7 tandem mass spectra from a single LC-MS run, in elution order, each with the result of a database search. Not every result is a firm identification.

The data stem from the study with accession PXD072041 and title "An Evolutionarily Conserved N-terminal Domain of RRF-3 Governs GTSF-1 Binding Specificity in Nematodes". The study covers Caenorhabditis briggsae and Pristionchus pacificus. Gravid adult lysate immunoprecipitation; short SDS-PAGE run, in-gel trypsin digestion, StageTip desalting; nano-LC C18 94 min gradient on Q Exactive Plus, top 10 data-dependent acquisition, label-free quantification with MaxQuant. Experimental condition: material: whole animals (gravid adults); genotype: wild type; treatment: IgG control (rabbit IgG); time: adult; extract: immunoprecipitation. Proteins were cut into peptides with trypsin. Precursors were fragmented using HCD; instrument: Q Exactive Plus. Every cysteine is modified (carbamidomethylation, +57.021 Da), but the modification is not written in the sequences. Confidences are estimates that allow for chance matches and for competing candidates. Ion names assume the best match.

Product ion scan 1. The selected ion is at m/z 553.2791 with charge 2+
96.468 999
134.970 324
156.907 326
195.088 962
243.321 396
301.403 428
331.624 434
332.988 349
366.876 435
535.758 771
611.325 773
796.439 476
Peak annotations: 195.088 -> b2, 611.325 -> y6, 796.439 -> y8
What it could be:
* GHDGKPGQPGR (good, 90%)
Chemical formula: C45H72N18O15
Precursor mass error: +1.1 ppm
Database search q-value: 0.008
Measured neutral mass: 1104.544 Da

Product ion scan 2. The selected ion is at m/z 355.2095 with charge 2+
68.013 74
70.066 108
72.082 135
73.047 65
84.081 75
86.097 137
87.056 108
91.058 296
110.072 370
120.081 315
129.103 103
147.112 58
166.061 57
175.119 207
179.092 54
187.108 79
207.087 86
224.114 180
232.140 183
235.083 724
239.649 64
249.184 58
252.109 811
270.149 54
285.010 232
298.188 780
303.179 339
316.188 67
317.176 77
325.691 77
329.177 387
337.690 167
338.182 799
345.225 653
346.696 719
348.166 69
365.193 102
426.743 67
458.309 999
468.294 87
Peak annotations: 86.097 -> immonium L/I, 110.072 -> immonium H, 175.119 -> y1, 224.114 -> a3, 232.140 -> y2, 252.109 -> b3, 345.225 -> y3, 346.696 -> prec-NH3(2+), 365.193 -> b4, 458.309 -> y4
What it could be:
* HGGLLGR (tentative, 40%)
* HGGILGR (tentative, 40%)
Measured neutral mass: 708.404 Da

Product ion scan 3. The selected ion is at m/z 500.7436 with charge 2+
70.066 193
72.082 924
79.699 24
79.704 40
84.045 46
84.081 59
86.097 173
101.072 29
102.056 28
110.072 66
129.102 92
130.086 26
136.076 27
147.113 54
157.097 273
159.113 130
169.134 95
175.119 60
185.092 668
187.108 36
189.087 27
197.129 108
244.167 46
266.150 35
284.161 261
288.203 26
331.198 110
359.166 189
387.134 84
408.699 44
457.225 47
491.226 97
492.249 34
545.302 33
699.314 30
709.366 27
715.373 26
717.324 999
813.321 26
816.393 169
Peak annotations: 70.066 -> immonium P, 72.082 -> immonium V, 84.045 -> immonium E-H2O, 84.081 -> immonium K-NH3, 102.056 -> immonium E, 129.102 -> y1-H2O, 130.086 -> y1-NH3, 147.113 -> y1, 157.097 -> a2, 169.134 -> int(PV-CO), 185.092 -> b2, 197.129 -> int(PV), 266.150 -> b3-H2O, 284.161 -> b3, 331.198 -> y3, 359.166 -> y6(2+), 387.134 -> int(PEC), 408.699 -> y7(2+), 457.225 -> y8(2+), 491.226 -> y4, 492.249 -> b5-H2O, 699.314 -> y6-H2O, 717.324 -> y6, 816.393 -> y7
What it could be:
* SPVPECPSK (firm, 99%)
Chemical formula: C42H69N11O15S
Precursor mass error: +3.1 ppm
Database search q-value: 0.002
Measured neutral mass: 999.473 Da

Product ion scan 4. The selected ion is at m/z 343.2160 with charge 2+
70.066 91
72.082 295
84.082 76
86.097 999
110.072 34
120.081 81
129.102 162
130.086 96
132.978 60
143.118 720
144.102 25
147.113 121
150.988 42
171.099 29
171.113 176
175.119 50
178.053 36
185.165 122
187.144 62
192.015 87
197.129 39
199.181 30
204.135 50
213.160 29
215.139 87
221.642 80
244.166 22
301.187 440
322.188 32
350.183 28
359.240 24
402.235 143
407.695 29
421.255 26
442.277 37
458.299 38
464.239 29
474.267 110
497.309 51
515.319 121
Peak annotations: 70.066 -> immonium P, 84.082 -> immonium K-NH3, 86.097 -> immonium L/I, 129.102 -> y1-H2O, 130.086 -> y1-NH3, 143.118 -> a2, 147.113 -> y1, 171.113 -> b2, 187.144 -> int(IT-CO), 197.129 -> int(IT-H2O), 204.135 -> y2, 215.139 -> int(IT), 301.187 -> y3, 402.235 -> y4, 497.309 -> y5-H2O, 515.319 -> y5
What it could be:
* GLITPGK (firm, 98%)
Chemical formula: C31H56N8O9
Precursor mass error: +0.6 ppm
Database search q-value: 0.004
Measured neutral mass: 684.417 Da

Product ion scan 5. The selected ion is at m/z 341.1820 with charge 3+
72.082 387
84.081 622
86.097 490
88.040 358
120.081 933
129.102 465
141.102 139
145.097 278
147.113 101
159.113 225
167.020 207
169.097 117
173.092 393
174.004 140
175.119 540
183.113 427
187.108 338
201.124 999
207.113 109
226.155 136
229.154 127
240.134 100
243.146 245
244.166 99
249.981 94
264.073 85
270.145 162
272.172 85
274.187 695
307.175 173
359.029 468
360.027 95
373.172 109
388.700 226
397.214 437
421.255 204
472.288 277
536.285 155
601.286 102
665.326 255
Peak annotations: 72.082 -> immonium V, 84.081 -> immonium K-NH3, 86.097 -> immonium L/I, 88.040 -> a1, 120.081 -> immonium F, 175.119 -> y1, 201.124 -> a2, 274.187 -> y2, 373.172 -> int(KED), 388.700 -> y6-NH3(2+), 397.214 -> y6(2+), 421.255 -> y3, 536.285 -> y4, 601.286 -> b5, 665.326 -> y5
What it could be:
* DIKEDFVR (firm, 99%)
Chemical formula: C45H72N12O15
Precursor mass error: +0.2 ppm
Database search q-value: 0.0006
Measured neutral mass: 1020.524 Da

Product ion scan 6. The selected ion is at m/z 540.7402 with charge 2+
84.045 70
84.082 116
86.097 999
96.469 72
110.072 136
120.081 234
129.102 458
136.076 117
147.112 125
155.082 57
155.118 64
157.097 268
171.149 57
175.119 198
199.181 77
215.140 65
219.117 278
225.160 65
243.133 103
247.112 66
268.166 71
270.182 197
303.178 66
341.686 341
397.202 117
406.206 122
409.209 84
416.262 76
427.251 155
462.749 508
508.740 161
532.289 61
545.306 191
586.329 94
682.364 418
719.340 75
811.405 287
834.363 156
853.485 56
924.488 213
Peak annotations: 84.082 -> immonium K-NH3, 120.081 -> immonium F, 129.102 -> y1-H2O, 136.076 -> immonium Y, 147.112 -> y1, 219.117 -> a2, 247.112 -> b2, 409.209 -> y3, 508.740 -> prec-CH4SO(2+), 719.340 -> y5, 834.363 -> y6
What it could be:
* M[+15.9949]VDYFFDK (fair, 75%)
* M[+15.9949]VDFYFDK (speculative, 20%)
Measured neutral mass: 1079.466 Da

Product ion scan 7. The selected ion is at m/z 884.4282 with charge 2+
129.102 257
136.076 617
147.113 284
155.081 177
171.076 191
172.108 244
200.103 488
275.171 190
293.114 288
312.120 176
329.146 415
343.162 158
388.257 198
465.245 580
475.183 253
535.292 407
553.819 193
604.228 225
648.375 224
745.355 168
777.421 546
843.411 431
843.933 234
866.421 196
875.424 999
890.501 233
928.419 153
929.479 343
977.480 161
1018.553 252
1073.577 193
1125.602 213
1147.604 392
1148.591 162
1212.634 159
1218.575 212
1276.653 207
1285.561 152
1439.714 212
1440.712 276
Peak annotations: 129.102 -> y1-H2O, 136.076 -> immonium Y, 147.113 -> y1, 172.108 -> a2, 200.103 -> b2, 275.171 -> y2, 293.114 -> int(EY), 312.120 -> b3-NH3, 329.146 -> b3, 388.257 -> y3, 475.183 -> b4-NH3, 535.292 -> y4, 604.228 -> b5-NH3, 648.375 -> y5, 777.421 -> y6, 875.424 -> prec-H2O(2+), 890.501 -> y7, 1018.553 -> y8, 1147.604 -> y9, 1276.653 -> y10, 1439.714 -> y11, 1440.712 -> y11 13C
What it could be:
* QAEYEEQIEIM[+15.9949]LQK (firm, 99%)
Chemical formula: C76H122N18O28S
Precursor mass error: +1.2 ppm
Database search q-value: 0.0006
Measured neutral mass: 1766.842 Da